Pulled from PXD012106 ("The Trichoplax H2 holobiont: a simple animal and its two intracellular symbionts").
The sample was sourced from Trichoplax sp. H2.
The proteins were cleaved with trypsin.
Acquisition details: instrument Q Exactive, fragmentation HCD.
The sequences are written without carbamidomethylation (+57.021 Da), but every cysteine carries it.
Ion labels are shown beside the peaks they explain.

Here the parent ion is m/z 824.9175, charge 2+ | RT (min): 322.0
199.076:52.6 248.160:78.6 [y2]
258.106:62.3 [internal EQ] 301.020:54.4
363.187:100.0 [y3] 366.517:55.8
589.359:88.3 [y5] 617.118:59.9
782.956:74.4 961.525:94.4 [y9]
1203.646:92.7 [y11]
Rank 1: TSEQLEDASVIIDTK
Confidence in the match: 90%
PTMs: none
Molecular formula: C69H117N17O29
Monoisotopic mass: 1647.8203 Da
Bonds covered: 5 of 14
Source protein: Uncharacterized protein (TRIADDRAFT_23113, B3RSZ3)
Neutral mass: 1647.820 Da